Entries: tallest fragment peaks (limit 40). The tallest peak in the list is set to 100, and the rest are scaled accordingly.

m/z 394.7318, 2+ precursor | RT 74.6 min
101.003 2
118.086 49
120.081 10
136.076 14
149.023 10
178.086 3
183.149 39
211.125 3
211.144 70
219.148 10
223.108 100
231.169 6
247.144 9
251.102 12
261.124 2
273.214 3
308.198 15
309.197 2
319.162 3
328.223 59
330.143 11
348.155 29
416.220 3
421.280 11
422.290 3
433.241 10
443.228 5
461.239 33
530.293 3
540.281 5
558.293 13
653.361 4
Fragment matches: y1 at 118.086 | y2 at 231.169 | y3 at 328.223 | b2 at 251.102 | b3 at 348.155 | b4 at 461.239 | b5 at 558.293 | b3-H2O at 330.143 | b4-H2O at 443.228 | b5-H2O at 540.281 | b6-H2O at 653.361 | a2 at 223.108 | a4 at 433.241 | internal-PI-CO at 183.149 | internal-PI at 211.144 | internal-YP at 261.124 | internal-PIP at 308.198 | internal-PIPL at 421.280 | Y immonium at 136.076
Rank 1: SYPIPLV
Probability correct: 98%
Elemental formula: C39H61N7O10
Mass error: +1.3 ppm
Matched intensity: 88%
From protein: Pro-cathepsin H (CTSH, P09668)
Position in protein: 329-335
Species: Homo sapiens
Peptide ends: one end was not made by the enzyme
Stretches of unproven order: S1-Y2

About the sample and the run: The sample was taken from Homo sapiens. The sample: material: tracheal aspirate; clinical group: intubated premature infant with lung injury. The sample was digested using trypsin. Fragmentation by HCD; spectra measured on Q Exactive.